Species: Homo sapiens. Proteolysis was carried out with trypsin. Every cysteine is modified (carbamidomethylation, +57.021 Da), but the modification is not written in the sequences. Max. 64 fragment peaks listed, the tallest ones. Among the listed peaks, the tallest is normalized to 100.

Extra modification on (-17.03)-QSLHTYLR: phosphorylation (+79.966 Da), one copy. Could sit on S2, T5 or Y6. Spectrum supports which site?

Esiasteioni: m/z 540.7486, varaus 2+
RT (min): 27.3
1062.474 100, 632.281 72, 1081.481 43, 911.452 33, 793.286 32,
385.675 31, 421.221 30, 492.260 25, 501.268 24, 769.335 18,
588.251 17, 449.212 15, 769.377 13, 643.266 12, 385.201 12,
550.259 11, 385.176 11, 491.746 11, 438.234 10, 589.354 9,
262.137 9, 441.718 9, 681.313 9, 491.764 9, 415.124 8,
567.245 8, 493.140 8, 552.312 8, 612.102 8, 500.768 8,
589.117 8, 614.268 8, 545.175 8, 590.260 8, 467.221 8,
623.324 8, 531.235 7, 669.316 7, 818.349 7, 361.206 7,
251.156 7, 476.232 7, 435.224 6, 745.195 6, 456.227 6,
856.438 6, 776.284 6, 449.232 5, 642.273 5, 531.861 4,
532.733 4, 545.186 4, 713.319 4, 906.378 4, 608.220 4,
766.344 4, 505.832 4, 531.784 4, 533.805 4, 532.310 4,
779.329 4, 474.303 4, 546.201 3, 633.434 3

For y3 at 531.235 and b5 at 550.259, Y6 gives a match and placement on T5 gives none. b4 at 449.212, y4 at 632.281 and y5 at 769.335 can be explained by Y6 but not by S2. (-17.03)-QSLHTY(+79.97)LR, with Y6 as the site.

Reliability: 99%
Explained peaks: y5++ = 385.176, a4 = 421.221, y6++ = 441.718, b4 = 449.212, y7-H2O++ = 476.232, p-H3PO4++ = 491.764, y3 = 531.235, b5 = 550.259, y4-H2O = 614.268, y4 = 632.281, y5 = 769.335, b6 = 793.286, b7 = 906.378